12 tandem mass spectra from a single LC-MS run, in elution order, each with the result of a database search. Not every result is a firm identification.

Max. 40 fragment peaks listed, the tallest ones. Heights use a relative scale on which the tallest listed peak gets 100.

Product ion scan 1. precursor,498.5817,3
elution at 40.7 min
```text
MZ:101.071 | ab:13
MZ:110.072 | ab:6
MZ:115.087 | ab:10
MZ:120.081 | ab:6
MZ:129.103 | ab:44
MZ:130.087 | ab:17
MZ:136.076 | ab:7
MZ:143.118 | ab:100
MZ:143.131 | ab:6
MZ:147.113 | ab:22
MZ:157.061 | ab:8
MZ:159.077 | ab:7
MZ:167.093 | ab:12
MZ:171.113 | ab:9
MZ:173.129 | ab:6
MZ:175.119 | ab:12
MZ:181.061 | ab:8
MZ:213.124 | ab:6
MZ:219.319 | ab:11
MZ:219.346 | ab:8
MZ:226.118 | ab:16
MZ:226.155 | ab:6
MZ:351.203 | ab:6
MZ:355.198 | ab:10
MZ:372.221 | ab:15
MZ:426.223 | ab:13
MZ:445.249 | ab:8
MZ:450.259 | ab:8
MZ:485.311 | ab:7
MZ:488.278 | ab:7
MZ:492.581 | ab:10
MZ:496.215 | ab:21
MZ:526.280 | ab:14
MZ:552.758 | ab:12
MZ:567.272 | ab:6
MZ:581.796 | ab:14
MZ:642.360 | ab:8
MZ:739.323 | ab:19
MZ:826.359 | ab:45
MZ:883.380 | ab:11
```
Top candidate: QDAQSLH[Carbamidomethyl]GDIPQK
Confidence: long shot, 30%
Next best: QDAQSLHGD[Carbamidomethyl]IPQK [long shot, 10%]
Assignments, assuming the first: 129.103 y1-H2O+, 147.113 y1+, 496.215 b9-H2O++, 130.087 y1-NH3+, 372.221 y3+, 581.796 y10-NH3++, 526.280 y9++, 426.223 y7++, 101.071 a1+, 552.758 b10-H2O++, 492.581 precursor-H2O+++, 355.198 y3-NH3+, 485.311 y4+, 110.072 imm H

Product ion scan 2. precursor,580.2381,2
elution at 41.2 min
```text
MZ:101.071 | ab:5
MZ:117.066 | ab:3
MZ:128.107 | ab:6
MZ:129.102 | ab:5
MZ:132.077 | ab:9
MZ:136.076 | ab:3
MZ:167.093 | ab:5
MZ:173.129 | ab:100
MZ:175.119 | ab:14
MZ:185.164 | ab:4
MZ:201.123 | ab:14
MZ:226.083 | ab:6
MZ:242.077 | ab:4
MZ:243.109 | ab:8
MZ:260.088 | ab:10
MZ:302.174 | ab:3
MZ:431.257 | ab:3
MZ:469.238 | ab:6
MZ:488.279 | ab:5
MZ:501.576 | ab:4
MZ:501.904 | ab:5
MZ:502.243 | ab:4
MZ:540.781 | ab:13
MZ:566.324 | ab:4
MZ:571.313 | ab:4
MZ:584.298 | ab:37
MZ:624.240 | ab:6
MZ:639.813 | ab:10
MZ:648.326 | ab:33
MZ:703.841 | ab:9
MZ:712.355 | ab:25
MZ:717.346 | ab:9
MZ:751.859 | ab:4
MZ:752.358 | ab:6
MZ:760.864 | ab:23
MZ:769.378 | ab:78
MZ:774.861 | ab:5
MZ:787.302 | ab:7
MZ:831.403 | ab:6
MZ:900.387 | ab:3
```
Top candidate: [Carbamidomethyl]-SDLYSSC[Carbamidomethyl]DR
Confidence: long shot, 30%
Next best: SD[Carbamidomethyl]LYSSC[Carbamidomethyl]DR [long shot, 10%]
Assignments, assuming the first: 175.119 y1+, 260.088 b2+, 787.302 y6+, 624.240 y5+, 242.077 b2-H2O+, 136.076 imm Y, 117.066 a1+, 900.387 y7+

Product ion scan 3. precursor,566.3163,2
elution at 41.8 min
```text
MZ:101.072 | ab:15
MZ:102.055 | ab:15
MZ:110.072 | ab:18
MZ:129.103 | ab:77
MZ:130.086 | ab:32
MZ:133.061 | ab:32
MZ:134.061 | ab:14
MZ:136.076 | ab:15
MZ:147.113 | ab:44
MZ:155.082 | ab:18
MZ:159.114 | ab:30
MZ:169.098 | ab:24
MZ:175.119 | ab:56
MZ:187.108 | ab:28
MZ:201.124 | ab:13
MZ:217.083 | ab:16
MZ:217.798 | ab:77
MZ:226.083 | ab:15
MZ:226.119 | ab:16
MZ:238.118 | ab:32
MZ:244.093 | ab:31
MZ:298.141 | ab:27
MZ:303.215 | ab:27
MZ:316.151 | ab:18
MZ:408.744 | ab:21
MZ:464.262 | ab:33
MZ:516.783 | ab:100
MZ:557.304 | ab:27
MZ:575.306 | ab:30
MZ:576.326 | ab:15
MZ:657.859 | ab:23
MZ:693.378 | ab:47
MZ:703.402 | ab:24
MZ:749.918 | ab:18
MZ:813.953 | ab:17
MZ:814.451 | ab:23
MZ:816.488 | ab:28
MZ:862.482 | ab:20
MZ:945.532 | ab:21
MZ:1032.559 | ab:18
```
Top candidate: VSELKEE[Carbamidomethyl]LK
Confidence: long shot, 35%
Next best: VSELKE[Carbamidomethyl]ELK [long shot, 35%]
Assignments, assuming the first: 516.783 y8++, 129.103 y1-H2O+, 147.113 y1+, 464.262 y7-H2O++, 130.086 y1-NH3+, 159.114 a2+, 575.306 y4+, 816.488 y6+, 187.108 b2+, 557.304 precursor-H2O++, 298.141 b3-H2O+, 703.402 y5+, 169.098 b2-H2O+, 408.744 y6++, 945.532 y7+, 316.151 b3+, 1032.559 y8+, 217.083 internal-SE, 102.055 imm E

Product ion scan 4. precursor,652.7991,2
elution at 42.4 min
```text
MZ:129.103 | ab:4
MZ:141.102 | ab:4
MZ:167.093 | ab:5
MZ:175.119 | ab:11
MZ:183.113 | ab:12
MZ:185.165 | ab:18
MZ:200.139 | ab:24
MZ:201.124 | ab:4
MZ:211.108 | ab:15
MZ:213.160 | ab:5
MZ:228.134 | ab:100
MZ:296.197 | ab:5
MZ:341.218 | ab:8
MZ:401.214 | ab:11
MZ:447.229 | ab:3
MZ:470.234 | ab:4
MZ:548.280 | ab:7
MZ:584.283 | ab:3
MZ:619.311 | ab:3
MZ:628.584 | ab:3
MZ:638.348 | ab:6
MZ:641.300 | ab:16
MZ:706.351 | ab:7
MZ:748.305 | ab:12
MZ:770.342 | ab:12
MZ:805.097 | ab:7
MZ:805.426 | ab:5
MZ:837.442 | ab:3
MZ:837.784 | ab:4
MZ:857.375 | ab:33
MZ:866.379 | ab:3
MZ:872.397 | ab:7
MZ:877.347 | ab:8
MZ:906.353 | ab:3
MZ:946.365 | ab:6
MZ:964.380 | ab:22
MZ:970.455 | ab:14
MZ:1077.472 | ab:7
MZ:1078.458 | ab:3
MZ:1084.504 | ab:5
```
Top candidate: INISEGNC[Carbamidomethyl]P[Oxidation]ER
Confidence: long shot, 25%
Assignments: 228.134 b2+, 200.139 a2+, 964.380 y8+, 211.108 b2-NH3+, 748.305 y6+, 183.113 internal-IS-H2O, 175.119 y1+, 341.218 b3+, 877.347 y7+, 1077.472 y9+, 946.365 y8-H2O+, 201.124 internal-IS

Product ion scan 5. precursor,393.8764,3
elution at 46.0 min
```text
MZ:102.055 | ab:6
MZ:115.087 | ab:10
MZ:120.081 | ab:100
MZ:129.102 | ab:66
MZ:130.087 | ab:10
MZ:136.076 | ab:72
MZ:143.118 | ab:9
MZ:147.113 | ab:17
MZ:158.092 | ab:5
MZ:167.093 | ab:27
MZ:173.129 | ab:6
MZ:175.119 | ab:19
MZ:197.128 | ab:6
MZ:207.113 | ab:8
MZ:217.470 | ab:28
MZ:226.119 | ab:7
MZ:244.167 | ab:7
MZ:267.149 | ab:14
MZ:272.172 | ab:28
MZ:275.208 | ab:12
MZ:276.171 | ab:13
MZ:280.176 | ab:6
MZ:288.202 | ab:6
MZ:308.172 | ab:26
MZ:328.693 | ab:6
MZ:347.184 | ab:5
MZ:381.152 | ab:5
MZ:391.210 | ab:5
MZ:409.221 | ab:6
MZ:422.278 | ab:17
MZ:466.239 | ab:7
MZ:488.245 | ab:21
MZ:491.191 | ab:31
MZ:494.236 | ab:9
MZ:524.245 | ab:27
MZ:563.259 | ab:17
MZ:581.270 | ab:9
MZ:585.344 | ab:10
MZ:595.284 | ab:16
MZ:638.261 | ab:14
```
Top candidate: H[Carbamidomethyl]LTDAYFKK
Confidence: toss-up, 50%
Next best: [Carbamidomethyl]-HLTDAYFKK [long shot, 25%]
Assignments, assuming the first: 120.081 imm F, 136.076 imm Y, 129.102 y1-H2O+, 167.093 a1+, 524.245 b4+, 308.172 b2+, 147.113 y1+, 422.278 y3+, 595.284 b5+, 276.171 internal-FK, 275.208 y2+, 130.087 y1-NH3+, 585.344 y4+, 328.693 y5++, 280.176 a2+, 409.221 b3+, 391.210 b3-H2O+

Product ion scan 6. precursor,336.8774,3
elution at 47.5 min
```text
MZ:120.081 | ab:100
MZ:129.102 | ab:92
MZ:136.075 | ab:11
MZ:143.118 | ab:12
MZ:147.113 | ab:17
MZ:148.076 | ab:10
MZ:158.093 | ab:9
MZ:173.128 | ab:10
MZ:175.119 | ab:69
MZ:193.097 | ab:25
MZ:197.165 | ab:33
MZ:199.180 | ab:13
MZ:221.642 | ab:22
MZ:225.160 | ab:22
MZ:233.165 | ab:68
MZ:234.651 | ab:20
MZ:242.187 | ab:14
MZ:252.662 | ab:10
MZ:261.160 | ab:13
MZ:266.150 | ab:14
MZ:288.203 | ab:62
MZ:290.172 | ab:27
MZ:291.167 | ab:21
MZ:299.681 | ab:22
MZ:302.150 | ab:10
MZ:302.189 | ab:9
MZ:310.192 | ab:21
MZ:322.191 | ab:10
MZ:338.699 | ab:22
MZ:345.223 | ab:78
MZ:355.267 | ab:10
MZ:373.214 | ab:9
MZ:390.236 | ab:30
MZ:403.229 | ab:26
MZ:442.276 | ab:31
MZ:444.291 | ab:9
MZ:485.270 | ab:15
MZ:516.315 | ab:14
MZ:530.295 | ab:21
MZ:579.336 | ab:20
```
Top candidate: KIIET[Dehydrated]PGIR
Confidence: toss-up, 50%
Next best: KIIE[Dehydrated]TPGIR [toss-up, 40%]
Assignments, assuming the first: 345.223 y3+, 175.119 y1+, 288.203 y2+, 442.276 y4+, 221.642 y4++, 225.160 b2-NH3+, 242.187 b2+, 355.267 b3+, 158.093 y1-NH3+

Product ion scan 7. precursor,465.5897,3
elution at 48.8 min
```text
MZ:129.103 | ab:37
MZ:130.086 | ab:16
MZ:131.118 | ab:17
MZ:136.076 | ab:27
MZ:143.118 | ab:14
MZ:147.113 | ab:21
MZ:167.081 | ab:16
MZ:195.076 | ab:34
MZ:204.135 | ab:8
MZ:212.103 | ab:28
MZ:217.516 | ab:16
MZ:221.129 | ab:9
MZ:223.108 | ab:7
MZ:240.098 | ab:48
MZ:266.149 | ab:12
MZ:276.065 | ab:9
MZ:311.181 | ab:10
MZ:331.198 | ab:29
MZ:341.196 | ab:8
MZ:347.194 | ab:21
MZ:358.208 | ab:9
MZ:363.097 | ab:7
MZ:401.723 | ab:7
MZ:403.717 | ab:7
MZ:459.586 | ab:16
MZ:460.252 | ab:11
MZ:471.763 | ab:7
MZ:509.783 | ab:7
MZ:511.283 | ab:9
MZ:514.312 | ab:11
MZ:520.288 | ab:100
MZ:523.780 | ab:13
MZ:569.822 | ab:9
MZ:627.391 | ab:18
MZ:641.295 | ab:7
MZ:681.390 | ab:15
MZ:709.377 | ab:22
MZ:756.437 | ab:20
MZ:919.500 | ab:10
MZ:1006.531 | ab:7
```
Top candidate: [Carbamidomethyl]-QAVPGRPGPFPSK
Confidence: long shot, 35%
Assignments: 520.288 y10++, 240.098 b2-NH3+, 129.103 y1-H2O+, 331.198 y3+, 347.194 y10+++, 147.113 y1+, 130.086 y1-NH3+, 459.586 precursor-H2O+++, 523.780 b10-H2O++, 460.252 y4-H2O+, 311.181 internal-PGR, 569.822 y11++, 511.283 y10-H2O++, 471.763 y9++, 401.723 b8-H2O++

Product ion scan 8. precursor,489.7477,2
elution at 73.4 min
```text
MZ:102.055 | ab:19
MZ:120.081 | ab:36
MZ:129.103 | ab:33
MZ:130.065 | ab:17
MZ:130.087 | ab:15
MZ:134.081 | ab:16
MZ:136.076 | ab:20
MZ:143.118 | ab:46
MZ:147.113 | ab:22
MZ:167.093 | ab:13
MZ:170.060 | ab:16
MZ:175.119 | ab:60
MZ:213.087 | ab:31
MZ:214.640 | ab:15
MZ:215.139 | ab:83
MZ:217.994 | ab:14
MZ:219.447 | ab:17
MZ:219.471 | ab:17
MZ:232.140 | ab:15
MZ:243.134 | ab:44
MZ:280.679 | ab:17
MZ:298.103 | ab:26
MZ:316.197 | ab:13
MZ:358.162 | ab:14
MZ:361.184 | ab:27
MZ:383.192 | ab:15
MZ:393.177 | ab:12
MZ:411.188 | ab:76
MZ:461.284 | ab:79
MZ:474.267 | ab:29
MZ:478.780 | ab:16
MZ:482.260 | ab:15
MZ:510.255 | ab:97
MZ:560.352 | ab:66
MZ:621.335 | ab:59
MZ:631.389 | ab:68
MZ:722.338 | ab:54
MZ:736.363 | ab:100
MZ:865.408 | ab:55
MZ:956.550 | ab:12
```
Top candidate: IEDFLE[Carbamidomethyl]R
Confidence: likely, 75%
Assignments: 736.363 y5+, 215.139 a2+, 175.119 y1+, 621.335 y4+, 865.408 y6+, 243.134 b2+, 120.081 imm F, 474.267 y3+, 361.184 y2+, 102.055 imm E, 358.162 b3+

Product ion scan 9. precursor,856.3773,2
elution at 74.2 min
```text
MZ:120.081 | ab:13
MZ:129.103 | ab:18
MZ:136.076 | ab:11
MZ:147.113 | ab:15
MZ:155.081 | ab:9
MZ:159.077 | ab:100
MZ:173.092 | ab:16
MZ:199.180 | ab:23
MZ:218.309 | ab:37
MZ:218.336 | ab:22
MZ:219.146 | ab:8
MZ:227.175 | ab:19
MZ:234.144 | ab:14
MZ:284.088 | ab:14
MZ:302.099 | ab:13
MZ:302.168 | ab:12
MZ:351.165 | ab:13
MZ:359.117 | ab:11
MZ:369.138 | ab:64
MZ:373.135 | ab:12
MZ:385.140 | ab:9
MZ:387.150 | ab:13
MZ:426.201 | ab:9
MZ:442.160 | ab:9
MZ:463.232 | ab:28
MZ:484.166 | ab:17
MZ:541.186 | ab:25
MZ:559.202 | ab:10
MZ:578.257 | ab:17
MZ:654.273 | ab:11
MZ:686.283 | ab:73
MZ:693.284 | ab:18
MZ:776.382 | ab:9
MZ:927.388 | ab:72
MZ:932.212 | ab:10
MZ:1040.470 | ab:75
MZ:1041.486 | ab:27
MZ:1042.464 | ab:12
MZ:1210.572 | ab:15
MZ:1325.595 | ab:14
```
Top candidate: EAE[Carbamidomethyl]DGIIAYDDC[Carbamidomethyl]GVK
Confidence: toss-up, 40%
Next best: E[Carbamidomethyl]AEDGIIAYDDC[Carbamidomethyl]GVK [long shot, 30%]
Assignments, assuming the first: 1040.470 y9+, 927.388 y8+, 369.138 b3-H2O+, 463.232 y4+, 541.186 b5-H2O+, 199.180 internal-II-CO, 227.175 internal-II, 129.103 y1-H2O+, 693.284 y6+, 484.166 b4-H2O+, 578.257 y5+, 173.092 a2+, 1210.572 y11+, 147.113 y1+, 1325.595 y12+, 284.088 internal-E[Carbamidomethyl]D-H2O, 387.150 b3+, 302.099 internal-E[Carbamidomethyl]D, 373.135 internal-AE[Carbamidomethyl]D, 654.273 b6-H2O+, 359.117 internal-E[Carbamidomethyl]DG, 136.076 imm Y, 559.202 b5+

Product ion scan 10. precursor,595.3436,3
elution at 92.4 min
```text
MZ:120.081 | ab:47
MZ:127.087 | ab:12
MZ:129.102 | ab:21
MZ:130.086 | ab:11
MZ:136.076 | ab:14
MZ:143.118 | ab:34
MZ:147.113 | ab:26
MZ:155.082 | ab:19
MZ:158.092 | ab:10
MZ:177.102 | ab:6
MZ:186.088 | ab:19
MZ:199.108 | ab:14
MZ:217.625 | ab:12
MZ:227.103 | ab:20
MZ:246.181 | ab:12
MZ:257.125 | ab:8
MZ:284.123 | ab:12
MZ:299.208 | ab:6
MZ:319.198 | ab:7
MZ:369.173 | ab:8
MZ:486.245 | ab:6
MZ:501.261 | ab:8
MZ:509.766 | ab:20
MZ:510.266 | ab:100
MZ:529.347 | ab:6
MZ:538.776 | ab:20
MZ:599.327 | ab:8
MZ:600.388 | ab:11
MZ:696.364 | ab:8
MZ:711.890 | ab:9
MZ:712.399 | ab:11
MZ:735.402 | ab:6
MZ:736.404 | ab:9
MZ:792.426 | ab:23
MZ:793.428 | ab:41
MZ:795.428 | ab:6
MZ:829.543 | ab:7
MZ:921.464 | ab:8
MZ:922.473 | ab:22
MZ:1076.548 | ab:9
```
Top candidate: [Carbamidomethyl]-IKPSQNTETLELLLK
Confidence: long shot, 30%
Assignments: 143.118 a1+, 147.113 y1+, 129.102 y1-H2O+, 130.086 y1-NH3+, 829.543 y7+, 299.208 b2+

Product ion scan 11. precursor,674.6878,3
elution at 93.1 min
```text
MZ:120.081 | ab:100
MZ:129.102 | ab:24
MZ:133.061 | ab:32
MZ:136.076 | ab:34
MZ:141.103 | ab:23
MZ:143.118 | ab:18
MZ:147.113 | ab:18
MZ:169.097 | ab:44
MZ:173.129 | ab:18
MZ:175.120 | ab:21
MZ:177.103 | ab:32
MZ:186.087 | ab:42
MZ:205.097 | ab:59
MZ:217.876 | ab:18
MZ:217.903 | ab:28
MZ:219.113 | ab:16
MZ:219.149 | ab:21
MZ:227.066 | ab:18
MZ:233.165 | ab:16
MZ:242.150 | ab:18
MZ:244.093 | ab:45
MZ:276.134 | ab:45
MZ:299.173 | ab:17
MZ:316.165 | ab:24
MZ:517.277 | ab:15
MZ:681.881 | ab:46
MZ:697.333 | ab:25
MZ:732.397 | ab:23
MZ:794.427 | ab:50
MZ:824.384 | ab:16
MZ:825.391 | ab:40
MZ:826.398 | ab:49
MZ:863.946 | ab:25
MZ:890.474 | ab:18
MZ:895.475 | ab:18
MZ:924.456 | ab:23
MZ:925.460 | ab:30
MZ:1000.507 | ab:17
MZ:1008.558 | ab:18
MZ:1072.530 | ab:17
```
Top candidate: DQPAFTPSGILTPH[Carbamidomethyl]ALGSR
Confidence: long shot, 35%
Assignments: 120.081 imm F, 794.427 y7+, 681.881 y13++, 244.093 b2+, 316.165 internal-PAF, 924.456 b18++, 732.397 y14++, 175.120 y1+, 242.150 internal-ALG, 1008.558 y9+, 895.475 y8+, 227.066 b2-NH3+

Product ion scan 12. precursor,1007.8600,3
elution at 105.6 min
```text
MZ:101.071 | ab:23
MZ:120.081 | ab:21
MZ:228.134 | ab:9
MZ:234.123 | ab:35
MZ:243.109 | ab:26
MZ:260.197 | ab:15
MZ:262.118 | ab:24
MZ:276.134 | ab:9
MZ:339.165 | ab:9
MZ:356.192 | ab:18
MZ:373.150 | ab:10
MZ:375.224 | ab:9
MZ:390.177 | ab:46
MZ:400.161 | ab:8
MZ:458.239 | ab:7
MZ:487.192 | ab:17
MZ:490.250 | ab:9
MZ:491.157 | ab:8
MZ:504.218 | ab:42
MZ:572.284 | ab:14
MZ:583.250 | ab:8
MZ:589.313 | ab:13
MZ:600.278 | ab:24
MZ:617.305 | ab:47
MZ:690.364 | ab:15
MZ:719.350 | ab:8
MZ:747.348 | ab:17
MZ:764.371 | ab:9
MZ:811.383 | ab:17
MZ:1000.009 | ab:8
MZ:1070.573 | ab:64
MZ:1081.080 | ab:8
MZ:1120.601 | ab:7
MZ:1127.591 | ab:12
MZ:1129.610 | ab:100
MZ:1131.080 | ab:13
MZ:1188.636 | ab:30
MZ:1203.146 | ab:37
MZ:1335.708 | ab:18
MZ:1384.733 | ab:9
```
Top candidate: NFQNIFPPSATLH[Carbamidomethyl]LSNIPPSVTVDDLK
Confidence: likely, 65%
Assignments: 1129.610 y21++, 1070.573 y10+, 617.305 b5+, 390.177 b3+, 504.218 b4+, 1203.146 y22++, 234.123 a2+, 243.109 internal-QN, 262.118 b2+, 600.278 b5-NH3+, 101.071 imm Q, 120.081 imm F, 356.192 internal-QNI, 487.192 b4-NH3+, 747.348 b6-NH3+, 260.197 y2+, 690.364 y6+, 589.313 y5+, 373.150 b3-NH3+, 276.134 internal-FQ, 490.250 y4+, 375.224 y3+, 228.134 internal-NI, 1384.733 y13+, 764.371 b6+, 1081.080 y20++, 1120.601 y21-H2O++

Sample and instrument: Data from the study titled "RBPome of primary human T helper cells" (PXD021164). The sample material stems from Homo sapiens. Conditions of this sample: material: CD4+ T helper cells (TH0 culture); treatment: UV crosslinking; extract: oligo-dT RNA interactome capture eluate, RNase treated. Proteins were digested with trypsin. Data were collected with HCD fragmentation on Q Exactive HF.